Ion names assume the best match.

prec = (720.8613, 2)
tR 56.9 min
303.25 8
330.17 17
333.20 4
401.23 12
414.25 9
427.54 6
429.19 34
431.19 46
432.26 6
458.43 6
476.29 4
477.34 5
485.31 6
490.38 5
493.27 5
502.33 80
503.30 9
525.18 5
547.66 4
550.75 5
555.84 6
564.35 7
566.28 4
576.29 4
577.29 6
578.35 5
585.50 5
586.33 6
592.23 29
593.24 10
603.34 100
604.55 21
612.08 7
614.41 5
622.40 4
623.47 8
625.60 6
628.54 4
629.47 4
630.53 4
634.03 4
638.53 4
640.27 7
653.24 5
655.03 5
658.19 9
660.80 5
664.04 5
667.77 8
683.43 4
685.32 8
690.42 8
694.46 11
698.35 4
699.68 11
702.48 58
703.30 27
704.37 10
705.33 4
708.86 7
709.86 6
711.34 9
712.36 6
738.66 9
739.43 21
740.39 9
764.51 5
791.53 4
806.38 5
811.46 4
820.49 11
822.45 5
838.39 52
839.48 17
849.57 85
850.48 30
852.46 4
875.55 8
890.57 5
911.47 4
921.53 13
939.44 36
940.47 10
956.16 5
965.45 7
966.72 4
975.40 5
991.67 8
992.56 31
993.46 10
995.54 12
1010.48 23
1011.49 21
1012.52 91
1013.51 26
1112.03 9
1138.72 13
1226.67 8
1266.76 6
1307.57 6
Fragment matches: y2 +QR 303.25, y3 +Q 431.19, y4 +A 502.33, y5 +T 603.34, y6 +V 702.48, y7 +F 849.57, y8 +Y 1012.52, y10 +DV 1226.67, b3 +DVD 330.17, b4 +V 429.19, b5 +Y 592.23, b6 +F 739.43, b7 +V 838.39, b8 +T 939.44, b9 +A 1010.48, y3-NH3 414.25, y4-NH3 485.31, y5-NH3 586.33, y8-NH3 995.54, b7-H2O 820.49, b8-H2O 921.53, b9-H2O 992.56, a4 401.23, a5 564.35, a8 911.47, y3 isotope 432.26, y4 isotope 503.30, b5 isotope 593.24, y6 isotope 703.30, b6 isotope 740.39, b7 isotope 839.48, y7 isotope 850.48, b8 isotope 940.47, b9-H2O isotope 993.46, y8 isotope 1013.51
Candidate: DVDVYFVTAQQR
Estimated probability: 99%
Formula: C64H97N17O21
Precursor error: +2.5 ppm
Backbone bonds with an ion: 9 of 11
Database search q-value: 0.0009
Neutral mass: 1439.708 Da
Residues the ladder does not order: D1-V2, Q11-R12

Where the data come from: The analysed material came from Granulicella sp. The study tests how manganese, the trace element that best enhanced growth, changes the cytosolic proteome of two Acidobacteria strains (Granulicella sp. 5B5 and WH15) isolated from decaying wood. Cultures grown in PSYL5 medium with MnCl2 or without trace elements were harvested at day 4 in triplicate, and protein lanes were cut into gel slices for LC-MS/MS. Conditions of this sample: strain: WH15; genome: CP042596; material: cells (cytosolic protein extract); time: day 4 of growth; medium: PSYL5 medium. The proteins underwent trypsin digestion. Instrument: LTQ Orbitrap Velos; fragmentation: CID. Low-resolution MS/MS; allow 0.5 m/z on fragment masses.